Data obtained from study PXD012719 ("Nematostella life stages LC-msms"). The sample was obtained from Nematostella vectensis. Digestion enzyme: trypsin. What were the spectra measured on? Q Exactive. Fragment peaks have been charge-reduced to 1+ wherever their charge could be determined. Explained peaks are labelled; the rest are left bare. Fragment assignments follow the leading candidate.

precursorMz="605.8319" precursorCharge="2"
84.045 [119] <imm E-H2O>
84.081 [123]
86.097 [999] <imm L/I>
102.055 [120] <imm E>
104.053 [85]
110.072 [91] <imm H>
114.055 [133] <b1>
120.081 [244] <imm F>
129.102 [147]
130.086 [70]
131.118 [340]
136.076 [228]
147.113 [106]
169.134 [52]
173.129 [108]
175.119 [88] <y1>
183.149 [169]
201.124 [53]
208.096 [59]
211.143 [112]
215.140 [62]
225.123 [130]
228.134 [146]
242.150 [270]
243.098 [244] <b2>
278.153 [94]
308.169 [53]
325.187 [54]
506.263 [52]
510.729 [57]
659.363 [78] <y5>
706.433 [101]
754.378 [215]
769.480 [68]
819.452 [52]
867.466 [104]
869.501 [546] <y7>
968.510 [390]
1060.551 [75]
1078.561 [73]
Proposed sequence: [Acetyl]-AEVPIIFHSR
Reliability: medium, 70%
Runners-up: nothing close